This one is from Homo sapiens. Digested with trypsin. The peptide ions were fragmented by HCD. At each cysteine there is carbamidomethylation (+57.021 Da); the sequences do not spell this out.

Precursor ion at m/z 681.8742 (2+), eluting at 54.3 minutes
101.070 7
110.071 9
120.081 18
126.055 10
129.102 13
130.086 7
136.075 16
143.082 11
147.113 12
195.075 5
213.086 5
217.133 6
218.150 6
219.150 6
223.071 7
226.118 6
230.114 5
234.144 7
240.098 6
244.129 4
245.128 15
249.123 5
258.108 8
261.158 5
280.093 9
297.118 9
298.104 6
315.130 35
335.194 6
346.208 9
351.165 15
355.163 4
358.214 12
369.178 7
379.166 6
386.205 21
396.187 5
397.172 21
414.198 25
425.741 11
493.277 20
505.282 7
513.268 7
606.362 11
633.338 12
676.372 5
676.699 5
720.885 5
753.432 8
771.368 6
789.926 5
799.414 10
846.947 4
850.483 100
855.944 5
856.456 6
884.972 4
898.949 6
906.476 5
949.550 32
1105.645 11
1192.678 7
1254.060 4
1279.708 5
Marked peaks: y1 147.113 | y2 218.150 | y3 346.208 | y4 493.277 | y5 606.362 | y6 753.432 | y7 850.483 | y7^2 425.741 | y8 949.550 | y10 1105.645 | y11 1192.678 | b2 258.108 | b3 315.130 | b4 414.198 | b5 513.268 | y1-H2O 129.102 | y1-NH3 130.086 | b2-H2O 240.098 | b3-H2O 297.118 | b3-NH3 298.104 | b4-H2O 396.187 | b4-NH3 397.172 | a1 143.082 | a2 230.114 | a4 386.205 | internal PF-CO 217.133 | internal SGV-H2O 226.118 | internal SGV 244.129 | internal PF 245.128 | internal FI 261.158 | internal PFI 358.214 | internal PFIF 505.282 | internal PFIFQ 633.338 | Q immonium 101.070 | F immonium 120.081
Rank 1: [+42.0106]-QSGVVPFIFQAK
Confidence in the match: firm
Mods: acetylation on the N-terminus
Elemental formula: C65H99N15O17
Monoisotopic mass: 1361.7343 Da
Error: -0.4 ppm
Matched intensity: 72%
From protein: Collagen alpha-3(VI) chain (COL6A3, P12111)
Protein's organism: Homo sapiens
Observed mass: 1361.734 Da
Order not shown by the fragments: none